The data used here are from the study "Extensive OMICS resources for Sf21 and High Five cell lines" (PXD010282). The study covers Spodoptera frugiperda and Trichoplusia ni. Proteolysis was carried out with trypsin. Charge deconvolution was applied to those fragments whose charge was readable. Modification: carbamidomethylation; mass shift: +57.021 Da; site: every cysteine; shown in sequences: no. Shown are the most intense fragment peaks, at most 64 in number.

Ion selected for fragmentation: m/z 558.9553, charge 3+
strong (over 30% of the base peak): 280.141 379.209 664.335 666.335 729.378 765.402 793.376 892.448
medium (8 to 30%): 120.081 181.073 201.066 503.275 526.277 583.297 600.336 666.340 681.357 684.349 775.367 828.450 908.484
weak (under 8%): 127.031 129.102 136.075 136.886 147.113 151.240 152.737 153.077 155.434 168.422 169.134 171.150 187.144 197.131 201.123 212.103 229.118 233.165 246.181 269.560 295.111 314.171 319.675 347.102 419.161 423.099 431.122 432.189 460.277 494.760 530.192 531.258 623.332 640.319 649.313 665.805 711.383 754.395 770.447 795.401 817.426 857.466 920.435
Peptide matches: {"[+43.0058]-HVVFGTVVEGM[+15.9949]DVVK": 0.90}
Formula: C74H119N19O23S
Theoretical neutral mass: 1673.8447 Da
Mass error: -0.4 ppm
Backbone bonds with an ion: 13 of 14
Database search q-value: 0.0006
Order taken from the database: G10-M11
Peak identities:
120.081 → imm. F
129.102 → y1-H2O
147.113 → y1
153.077 → a1
181.073 → b1
201.123 → TV internal
229.118 → VE internal
246.181 → y2
280.141 → b2
314.171 → DVV internal
379.209 → b3
419.161 → GM[+15.9949]DV internal
460.277 → y4
526.277 → b4
583.297 → b5
600.336 → y6-CH4SO
640.319 → y12-NH3^2
664.335 → y6
665.805 → b12^2
666.335 → b6-H2O
684.349 → b6
729.378 → y7-CH4SO
765.402 → b7-H2O
775.367 → y7-H2O
793.376 → y7
828.450 → y8-CH4SO
892.448 → y8